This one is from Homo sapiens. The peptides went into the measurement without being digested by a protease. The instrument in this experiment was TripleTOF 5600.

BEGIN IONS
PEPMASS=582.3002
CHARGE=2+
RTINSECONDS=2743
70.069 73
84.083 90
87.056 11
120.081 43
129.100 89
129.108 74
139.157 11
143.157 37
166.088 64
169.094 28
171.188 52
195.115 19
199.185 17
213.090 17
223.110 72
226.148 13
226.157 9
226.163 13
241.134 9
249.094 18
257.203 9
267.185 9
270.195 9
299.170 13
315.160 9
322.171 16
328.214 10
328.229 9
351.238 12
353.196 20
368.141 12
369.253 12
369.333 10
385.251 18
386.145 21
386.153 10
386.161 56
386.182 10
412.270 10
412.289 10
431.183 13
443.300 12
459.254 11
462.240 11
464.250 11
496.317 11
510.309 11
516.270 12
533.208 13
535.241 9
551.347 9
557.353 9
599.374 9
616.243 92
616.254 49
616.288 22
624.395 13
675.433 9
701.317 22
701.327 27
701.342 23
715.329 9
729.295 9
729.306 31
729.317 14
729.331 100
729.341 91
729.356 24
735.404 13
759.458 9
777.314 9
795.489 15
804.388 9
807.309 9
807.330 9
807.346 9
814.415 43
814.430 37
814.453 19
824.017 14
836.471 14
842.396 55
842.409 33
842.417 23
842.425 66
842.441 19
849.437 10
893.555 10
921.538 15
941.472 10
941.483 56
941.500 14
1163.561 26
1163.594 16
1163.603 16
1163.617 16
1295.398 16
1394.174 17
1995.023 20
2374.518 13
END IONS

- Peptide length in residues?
  10 amino acid residues.

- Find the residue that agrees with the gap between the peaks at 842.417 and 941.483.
  The spacing comes out at 99.066. That corresponds to valine (V), residue mass 99.068.

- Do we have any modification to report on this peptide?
  No reportable modification.

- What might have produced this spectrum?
  1. HEHPDLIVGF, probability 99%

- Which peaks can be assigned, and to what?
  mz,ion
120.08,imm. F
166.09,y1
223.11,y2
249.09,b2-H2O
322.17,y3
386.16,b3-H2O
462.24,b8-H2O^2+
616.24,b5
729.33,b6
814.42,a7
842.42,b7
941.48,b8

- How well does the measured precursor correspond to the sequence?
  Taking 582.2958 as the calculated m/z, the error equals +7.5 ppm.

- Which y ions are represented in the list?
  y1, y2 and y3.

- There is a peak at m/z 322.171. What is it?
  The ion y3 gives the peak at m/z 322.171; it corresponds to the last 3 residues (VGF), charge 1+.